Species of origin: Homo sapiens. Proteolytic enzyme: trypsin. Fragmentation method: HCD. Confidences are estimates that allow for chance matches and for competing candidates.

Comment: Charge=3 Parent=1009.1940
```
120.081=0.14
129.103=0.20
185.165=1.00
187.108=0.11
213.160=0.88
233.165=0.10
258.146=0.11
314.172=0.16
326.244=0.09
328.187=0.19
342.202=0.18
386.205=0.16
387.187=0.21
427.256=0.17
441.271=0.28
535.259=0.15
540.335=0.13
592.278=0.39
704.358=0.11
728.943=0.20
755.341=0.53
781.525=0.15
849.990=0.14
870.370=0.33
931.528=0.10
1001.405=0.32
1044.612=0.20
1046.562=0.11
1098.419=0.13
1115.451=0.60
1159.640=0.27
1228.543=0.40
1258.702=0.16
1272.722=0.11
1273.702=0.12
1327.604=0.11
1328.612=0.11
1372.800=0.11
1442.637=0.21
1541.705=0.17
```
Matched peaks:
- 535.259: y4
- 592.278: y5
- 755.341: y6
- 870.370: y7
- 1001.405: y8
- 1115.451: y9
- 1228.543: y10
- 1327.604: y11
- 1442.637: y12
- 1541.705: y13
- 213.160: b2
- 326.244: b3
- 441.271: b4
- 540.335: b5
- 781.525: b7
- 849.990: b15^2
- 129.103: y1-18
- 258.146: y2-18
- 386.205: y3-18
- 387.187: y3-17
- 1098.419: y9-17
- 185.165: a2
- 314.172: internal VDV
- 328.187: internal LDV
- 342.202: internal LLD
- 427.256: internal IVDV
- 120.081: Imm-F
- 1328.612: y11+i
Leading candidate: VLLDVKLKAEDFIVDVINMDYGMQEK
Probability: 99%
Competing matches: none
Modified residues: none; Formula: C136H221N31O42S2; Calculated monoisotopic mass: 3024.5552 Da; Share of listed intensity explained: 82%; Source protein: Deoxynucleoside triphosphate triphosphohydrolase SAMHD1 (SAMHD1, Q9Y3Z3); Location: 487-512; Protein's organism: Homo sapiens; Neutral mass: 3024.560 Da; Order taken from the database: V1-L2, K6-L7, K8-I13, M23-K26